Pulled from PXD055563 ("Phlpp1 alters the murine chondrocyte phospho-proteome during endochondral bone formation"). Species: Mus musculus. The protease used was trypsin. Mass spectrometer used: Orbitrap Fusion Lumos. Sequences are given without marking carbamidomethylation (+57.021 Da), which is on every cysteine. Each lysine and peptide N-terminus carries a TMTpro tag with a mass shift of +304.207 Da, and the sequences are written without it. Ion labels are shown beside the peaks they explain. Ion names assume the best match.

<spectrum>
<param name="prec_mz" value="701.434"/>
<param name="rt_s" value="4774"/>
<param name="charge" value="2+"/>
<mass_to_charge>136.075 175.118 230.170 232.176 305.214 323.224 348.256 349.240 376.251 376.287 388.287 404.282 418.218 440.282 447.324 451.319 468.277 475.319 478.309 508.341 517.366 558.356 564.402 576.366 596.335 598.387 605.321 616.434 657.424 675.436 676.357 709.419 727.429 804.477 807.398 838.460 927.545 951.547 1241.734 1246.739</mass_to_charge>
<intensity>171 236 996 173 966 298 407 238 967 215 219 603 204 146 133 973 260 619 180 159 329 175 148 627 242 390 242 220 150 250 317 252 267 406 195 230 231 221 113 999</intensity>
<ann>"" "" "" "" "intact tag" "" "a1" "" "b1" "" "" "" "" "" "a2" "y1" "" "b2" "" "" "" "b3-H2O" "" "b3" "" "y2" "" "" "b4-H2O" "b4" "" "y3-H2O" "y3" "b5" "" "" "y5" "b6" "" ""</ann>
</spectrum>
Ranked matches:
1. AVTVEFK - 0.99
Mods: only the fixed ones | Monoisotopic mass: 1400.8524 Da | Cleavages seen: 6 of 6 | Protein's organism: Mus musculus